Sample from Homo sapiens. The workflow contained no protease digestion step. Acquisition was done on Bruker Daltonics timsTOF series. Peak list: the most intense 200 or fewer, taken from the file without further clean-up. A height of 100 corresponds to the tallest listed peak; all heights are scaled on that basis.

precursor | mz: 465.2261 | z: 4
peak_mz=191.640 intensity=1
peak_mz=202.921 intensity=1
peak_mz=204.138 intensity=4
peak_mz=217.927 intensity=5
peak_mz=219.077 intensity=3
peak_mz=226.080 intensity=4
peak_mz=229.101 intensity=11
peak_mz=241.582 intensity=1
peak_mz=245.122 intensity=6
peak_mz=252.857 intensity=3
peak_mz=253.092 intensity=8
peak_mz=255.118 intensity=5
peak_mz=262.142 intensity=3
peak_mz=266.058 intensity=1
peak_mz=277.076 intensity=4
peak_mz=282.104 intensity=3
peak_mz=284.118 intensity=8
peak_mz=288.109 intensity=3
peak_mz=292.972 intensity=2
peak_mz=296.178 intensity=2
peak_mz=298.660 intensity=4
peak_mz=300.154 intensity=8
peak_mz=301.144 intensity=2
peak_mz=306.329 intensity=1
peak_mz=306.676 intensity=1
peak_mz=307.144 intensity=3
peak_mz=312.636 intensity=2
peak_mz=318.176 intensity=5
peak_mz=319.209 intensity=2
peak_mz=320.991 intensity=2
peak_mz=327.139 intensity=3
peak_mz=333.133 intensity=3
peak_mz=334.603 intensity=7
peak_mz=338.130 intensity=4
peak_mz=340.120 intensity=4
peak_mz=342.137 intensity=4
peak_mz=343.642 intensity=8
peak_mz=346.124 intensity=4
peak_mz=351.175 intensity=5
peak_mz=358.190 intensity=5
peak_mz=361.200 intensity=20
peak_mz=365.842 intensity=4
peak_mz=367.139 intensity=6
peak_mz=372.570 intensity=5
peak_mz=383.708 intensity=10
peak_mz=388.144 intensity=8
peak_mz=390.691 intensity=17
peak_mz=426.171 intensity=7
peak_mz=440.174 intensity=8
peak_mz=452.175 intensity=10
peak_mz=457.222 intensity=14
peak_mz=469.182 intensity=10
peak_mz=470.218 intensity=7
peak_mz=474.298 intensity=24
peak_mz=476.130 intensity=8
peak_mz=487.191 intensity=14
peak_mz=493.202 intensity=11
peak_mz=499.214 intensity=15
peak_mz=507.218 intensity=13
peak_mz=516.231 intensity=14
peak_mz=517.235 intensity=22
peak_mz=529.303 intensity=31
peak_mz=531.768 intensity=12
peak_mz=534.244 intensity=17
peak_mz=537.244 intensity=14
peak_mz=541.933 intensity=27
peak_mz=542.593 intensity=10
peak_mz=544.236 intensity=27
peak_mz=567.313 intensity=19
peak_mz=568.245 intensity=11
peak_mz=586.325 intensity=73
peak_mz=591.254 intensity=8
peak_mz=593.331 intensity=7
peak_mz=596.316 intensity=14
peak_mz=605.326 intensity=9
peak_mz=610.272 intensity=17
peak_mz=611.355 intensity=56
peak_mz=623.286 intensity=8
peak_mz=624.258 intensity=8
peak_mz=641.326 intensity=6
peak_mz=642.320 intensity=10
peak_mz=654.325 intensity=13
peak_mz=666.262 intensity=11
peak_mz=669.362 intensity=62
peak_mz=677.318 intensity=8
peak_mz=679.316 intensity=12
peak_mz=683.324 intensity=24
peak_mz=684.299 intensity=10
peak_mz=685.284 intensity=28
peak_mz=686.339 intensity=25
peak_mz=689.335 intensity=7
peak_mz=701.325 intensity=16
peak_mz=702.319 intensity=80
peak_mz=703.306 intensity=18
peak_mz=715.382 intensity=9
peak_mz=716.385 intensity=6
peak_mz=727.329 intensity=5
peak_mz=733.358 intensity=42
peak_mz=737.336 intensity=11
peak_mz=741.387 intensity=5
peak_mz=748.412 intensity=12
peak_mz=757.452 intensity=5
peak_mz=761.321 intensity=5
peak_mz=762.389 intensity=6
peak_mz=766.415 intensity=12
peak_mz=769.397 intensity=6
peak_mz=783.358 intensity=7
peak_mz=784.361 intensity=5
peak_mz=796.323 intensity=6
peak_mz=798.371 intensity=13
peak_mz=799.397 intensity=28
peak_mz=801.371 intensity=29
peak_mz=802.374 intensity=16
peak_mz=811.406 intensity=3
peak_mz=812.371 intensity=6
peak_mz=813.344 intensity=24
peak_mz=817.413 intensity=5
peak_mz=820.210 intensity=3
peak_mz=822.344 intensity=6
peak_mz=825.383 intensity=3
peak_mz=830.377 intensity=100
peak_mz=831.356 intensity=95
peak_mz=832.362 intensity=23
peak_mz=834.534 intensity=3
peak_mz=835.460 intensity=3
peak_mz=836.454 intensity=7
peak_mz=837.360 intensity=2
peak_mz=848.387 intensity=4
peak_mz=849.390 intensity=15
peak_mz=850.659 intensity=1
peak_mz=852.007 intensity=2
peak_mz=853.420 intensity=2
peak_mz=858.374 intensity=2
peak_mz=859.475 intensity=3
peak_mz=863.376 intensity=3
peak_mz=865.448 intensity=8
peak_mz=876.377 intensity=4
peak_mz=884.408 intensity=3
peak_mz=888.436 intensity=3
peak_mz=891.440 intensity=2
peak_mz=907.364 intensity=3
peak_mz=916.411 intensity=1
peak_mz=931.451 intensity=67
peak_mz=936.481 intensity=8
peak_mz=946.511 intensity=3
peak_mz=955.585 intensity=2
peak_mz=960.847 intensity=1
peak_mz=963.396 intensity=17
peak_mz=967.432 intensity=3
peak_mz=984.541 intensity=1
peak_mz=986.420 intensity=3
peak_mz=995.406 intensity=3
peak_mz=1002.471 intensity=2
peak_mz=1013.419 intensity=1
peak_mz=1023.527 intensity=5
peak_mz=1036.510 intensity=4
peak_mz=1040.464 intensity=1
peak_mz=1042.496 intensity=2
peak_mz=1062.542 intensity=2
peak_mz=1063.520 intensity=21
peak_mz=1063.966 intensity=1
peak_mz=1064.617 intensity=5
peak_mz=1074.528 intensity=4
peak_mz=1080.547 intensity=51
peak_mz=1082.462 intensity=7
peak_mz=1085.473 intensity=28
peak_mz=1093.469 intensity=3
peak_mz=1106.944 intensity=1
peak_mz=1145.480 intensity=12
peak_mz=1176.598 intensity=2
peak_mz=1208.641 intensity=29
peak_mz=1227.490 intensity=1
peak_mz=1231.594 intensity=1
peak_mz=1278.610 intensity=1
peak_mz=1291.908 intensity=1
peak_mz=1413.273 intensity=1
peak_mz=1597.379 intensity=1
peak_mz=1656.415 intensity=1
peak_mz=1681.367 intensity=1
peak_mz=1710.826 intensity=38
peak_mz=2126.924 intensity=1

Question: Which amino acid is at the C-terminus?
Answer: That is arginine (R).

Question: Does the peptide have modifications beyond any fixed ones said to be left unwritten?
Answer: No, none.

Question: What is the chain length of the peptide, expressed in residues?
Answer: It has 16 residues.

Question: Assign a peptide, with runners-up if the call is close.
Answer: FSHDYKGSTSHHLVSR
How sure: 0.99
Could also be: none close

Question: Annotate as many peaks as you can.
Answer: 611.355 y5, 1080.547 y10, 1710.826 y15, 1208.641 y11, 541.933 y14^3, 686.339 y12^2, 474.298 y4, 1063.520 y10-17, 487.191 b4, 596.316 y11-17^2, 748.412 y6, 531.768 y10-18^2, 684.299 b12-17^2, 469.182 b4-18, 624.258 b11^2, 936.481 y8, 593.331 y5-18, 245.122 y2-17, 812.371 y14^2, 817.413 y7-18, 761.321 b6-17, 1023.527 y9, 340.120 internal-SHD, 333.133 internal-GSTS, 262.142 y2, 835.460 y7, 1093.469 b10-17, 1062.542 y10-18

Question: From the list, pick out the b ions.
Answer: b4 and b11.

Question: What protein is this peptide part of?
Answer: Apolipoprotein B-100 (APOB, P04114), residues 1942 to 1957.

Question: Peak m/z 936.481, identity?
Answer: m/z 936.481 is y8: the last 8 residues (TSHHLVSR), charge 1+.

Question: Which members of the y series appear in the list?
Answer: y2, y4, y5, y6, y7, y8, y9, y10, y11, y12, y14 and y15.